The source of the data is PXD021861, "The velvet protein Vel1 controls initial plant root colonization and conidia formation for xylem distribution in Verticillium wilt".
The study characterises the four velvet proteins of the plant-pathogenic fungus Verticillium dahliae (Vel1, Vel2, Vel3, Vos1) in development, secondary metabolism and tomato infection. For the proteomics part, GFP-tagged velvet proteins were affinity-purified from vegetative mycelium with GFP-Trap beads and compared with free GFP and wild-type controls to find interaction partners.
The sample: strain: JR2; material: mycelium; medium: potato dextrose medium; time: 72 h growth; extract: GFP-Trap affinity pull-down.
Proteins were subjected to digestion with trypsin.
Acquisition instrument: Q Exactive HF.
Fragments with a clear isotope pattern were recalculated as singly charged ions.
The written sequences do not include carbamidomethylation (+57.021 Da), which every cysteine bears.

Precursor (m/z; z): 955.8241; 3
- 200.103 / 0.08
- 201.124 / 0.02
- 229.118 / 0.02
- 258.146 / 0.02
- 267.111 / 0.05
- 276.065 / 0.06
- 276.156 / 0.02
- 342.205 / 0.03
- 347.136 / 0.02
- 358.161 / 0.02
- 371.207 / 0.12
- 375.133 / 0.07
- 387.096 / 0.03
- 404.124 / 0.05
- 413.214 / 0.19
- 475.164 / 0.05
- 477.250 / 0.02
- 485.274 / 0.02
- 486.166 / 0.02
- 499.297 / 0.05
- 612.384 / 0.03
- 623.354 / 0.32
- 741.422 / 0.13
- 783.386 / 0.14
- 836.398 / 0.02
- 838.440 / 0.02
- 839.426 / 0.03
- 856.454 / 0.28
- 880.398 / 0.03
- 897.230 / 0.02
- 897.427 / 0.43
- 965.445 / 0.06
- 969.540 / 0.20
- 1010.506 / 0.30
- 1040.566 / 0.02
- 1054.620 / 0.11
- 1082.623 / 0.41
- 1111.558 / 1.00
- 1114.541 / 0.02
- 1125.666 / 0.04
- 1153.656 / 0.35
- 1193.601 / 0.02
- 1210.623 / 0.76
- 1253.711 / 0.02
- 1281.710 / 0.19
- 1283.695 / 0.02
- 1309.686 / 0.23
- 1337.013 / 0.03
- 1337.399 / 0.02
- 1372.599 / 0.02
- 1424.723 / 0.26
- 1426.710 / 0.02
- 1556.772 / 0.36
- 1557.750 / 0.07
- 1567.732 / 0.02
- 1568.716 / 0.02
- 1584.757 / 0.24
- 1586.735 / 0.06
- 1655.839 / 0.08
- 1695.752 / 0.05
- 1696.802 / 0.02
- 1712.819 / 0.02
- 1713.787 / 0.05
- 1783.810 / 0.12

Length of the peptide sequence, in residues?
24 amino acid residues.

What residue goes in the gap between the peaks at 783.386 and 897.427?
The distance between the peaks is 114.041, which fits the residue mass of asparagine (N), 114.043.

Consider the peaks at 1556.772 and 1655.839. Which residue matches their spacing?
Peak-to-peak difference 99.067; matches valine (V), residue mass 99.068.

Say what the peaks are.
276.156: y2
413.214: y3
623.354: y5
783.386: y6
897.427: y7
1010.506: y8
1111.558: y9
1210.623: y10
1309.686: y11
1424.723: y12
1584.757: y13
1712.819: y14
371.207: b3
499.297: b4
612.384: b5
741.422: b6
856.454: b7
969.540: b8
485.274: b8^2
1082.623: b9
1153.656: b10
1281.710: b11
1556.772: b13
1655.839: b14
258.146: y2-18
880.398: y7-17
1193.601: y10-17
1567.732: y13-17
838.440: b7-18
839.426: b7-17
1125.666: a10
200.103: internal AQ
201.124: internal VT
229.118: internal DL
267.111: internal HE
276.065: internal CD
342.205: internal DLL
358.161: internal LED
375.133: internal CDV
404.124: internal QCD
475.164: internal AQCD
477.250: internal PLHE

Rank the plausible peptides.
RVDKLEDLLAQCDVVTINCPLHEK
Match confidence: 99%

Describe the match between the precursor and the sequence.
From the calculated m/z, 955.8248, an error of -0.7 ppm follows.

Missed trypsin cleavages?
Missed cleavage count: 2; located after R1 and K4.